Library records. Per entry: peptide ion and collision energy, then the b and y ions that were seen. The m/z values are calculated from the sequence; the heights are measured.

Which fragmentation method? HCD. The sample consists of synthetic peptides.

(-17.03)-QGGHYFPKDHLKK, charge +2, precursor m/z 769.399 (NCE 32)
147.113	9	y1
275.208	36	y2
363.141	100	b4
388.292	12	y3
525.351	28	y4
526.204	81	b5
575.757	12	b10^2+
632.299	26	b11^2+
640.378	7	y5
656.862	2	y10^2+
673.273	53	b6
685.372	1	y11^2+
696.346	26	b12^2+
768.473	4	y6
865.525	48	y7
898.421	2	b8
1012.594	24	y8
1013.448	8	b9
1150.506	9	b10
1175.657	12	y9
1263.591	11	b11
1391.686	1	b12

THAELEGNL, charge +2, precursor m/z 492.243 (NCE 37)
132.102	33	y1
239.114	94	b2
246.145	7	y2
310.151	60	b3
439.194	100	b4
552.278	55	b5
681.320	20	b6
738.342	14	b7
852.385	5	b8

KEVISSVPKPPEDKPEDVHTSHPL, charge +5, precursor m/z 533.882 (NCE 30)
132.102	2	y1
229.155	85	y2
258.145	6	b2
346.180	14	y6^2+
357.213	10	b3
366.214	3	y3
377.852	7	y10^3+
395.714	42	y7^2+
420.551	4	y11^3+
453.227	5	y8^2+
458.893	10	y12^3+
470.297	9	b4
517.749	2	y9^2+
533.319	3	b10^2+
554.293	17	y5
566.275	41	y10^2+
566.609	100	y15^3+
609.307	16	y16^3+
625.995	17	b17^3+
630.323	6	y11^2+
641.658	29	y17^3+
644.361	43	b6
646.366	7	b12^2+
659.018	3	b18^3+
674.681	3	y18^3+
687.836	2	y12^2+
691.352	6	y6
703.692	2	y19^3+
703.880	5	b13^2+
732.703	18	y20^3+
743.430	20	b7
752.357	2	y13^2+
767.397	2	b21^3+
767.927	3	b14^2+
770.397	6	y21^3+
790.421	3	y7
800.884	9	y14^2+
849.410	59	y15^2+
905.448	4	y8
913.458	2	y16^2+
961.984	4	y17^2+
1131.543	3	y10

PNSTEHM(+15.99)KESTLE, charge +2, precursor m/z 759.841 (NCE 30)
148.060	16	y1
212.103	47	b2
261.145	34	y2
299.135	23	b3
495.732	8	y8^2+
529.225	22	b5
535.732	12	b9^2+
579.248	15	b10^2+
629.772	38	b11^2+
666.284	20	b6
686.314	100	b12^2+
706.362	26	y6
711.314	17	y12^2+
853.397	11	y7
941.415	13	b8
990.456	16	y8
1070.457	12	b9
1307.578	14	y11

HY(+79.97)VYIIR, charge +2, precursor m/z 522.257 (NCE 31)
175.119	35	y1
288.203	12	y2
381.096	45	b2
401.287	7	y3
480.164	11	b3
564.350	20	y4
643.228	16	b4
663.419	60	y5
756.312	24	b5
869.396	6	b6
906.448	100	y6

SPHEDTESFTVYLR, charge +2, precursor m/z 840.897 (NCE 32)
175.119	19	y1
185.092	6	b2
288.203	4	y2
322.151	16	b3
451.194	7	b4
451.266	10	y3
550.335	5	y4
566.221	3	b5
651.382	6	y5
748.854	100	y12^2+
753.841	4	b13^2+
796.311	2	b7
797.381	8	y13^2+
798.451	7	y6
885.483	20	y7
1014.525	14	y8
1115.573	26	y9
1230.600	51	y10
1359.643	51	y11
1496.702	12	y12

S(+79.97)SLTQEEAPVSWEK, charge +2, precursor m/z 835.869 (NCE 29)
147.113	10	y1
255.038	3	b2
276.155	18	y2
462.235	19	y3
469.169	5	b4
549.267	44	y4
601.788	8	y10^2+
648.335	11	y5
652.312	6	y11^2+
745.388	100	y6
816.425	55	y7
945.468	62	y8
1074.510	72	y9
1202.569	34	y10
1303.616	31	y11